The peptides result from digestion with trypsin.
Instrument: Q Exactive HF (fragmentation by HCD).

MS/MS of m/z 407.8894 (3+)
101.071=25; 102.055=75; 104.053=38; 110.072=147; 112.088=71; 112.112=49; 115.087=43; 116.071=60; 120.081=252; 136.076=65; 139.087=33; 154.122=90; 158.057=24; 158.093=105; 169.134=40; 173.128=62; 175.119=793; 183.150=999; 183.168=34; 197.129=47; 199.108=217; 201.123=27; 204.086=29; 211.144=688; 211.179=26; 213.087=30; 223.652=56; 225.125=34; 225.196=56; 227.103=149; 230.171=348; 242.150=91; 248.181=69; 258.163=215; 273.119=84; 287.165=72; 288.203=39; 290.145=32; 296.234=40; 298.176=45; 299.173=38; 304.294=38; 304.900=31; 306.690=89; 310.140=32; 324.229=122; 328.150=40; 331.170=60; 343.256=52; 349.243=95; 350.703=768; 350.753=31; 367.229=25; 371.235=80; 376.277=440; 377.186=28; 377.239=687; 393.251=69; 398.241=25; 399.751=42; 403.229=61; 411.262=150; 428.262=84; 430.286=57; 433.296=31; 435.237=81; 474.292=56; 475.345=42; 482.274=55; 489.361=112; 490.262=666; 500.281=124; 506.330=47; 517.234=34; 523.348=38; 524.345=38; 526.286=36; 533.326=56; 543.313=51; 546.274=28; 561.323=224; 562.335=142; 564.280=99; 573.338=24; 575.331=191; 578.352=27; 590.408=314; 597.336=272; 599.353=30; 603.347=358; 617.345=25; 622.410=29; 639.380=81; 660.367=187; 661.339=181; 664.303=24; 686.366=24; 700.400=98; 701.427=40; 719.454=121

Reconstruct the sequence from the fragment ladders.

The neutral mass calculated from the precursor m/z 407.8894 and charge 3+ is 1220.646 Da.

Reading the y ions from the C-terminus, with water plus a proton (19.018) as the start:
y1 175.119: +156.101 = R
y2 288.203: +113.084 = L/I
y3 435.237: +147.034 = M(+15.99)
y4 564.280: +129.043 = E
y5 661.339: +97.059 = P
Intact peptide (MH+) less the final y ion: 560.31 = a gap, not read here

We read the b series from the N-terminus, starting from a proton (1.007):
b1 377.239: +376.232 = F with the terminal +229.16
b2 474.292: +97.053 = P
b3 561.323: +87.031 = S

So the match is [TMT6plex]-FPSPEM[Oxidation]IR, and its mass works out to 1220.643 Da. Telling L from I takes more than these masses.

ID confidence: almost certain
Matched peaks:
m/z 175.119: y(1)
m/z 377.239: b(1)
m/z 230.171: intact tag
m/z 597.336: y(5)-CH4SO
m/z 120.081: imm. F
m/z 561.323: b(3)
m/z 661.339: y(5)
m/z 500.281: y(4)-CH4SO
m/z 158.093: y(1)-NH3
m/z 564.280: y(4)
m/z 349.243: a(1)
m/z 435.237: y(3)
m/z 102.055: imm. E
m/z 112.088: imm. R-NH3
m/z 331.170: y(5)²⁺
m/z 533.326: a(3)
m/z 474.292: b(2)
m/z 543.313: b(3)-H2O
m/z 288.203: y(2)
m/z 104.053: imm. M
m/z 299.173: y(5)-CH4SO²⁺
m/z 546.274: y(4)-H2O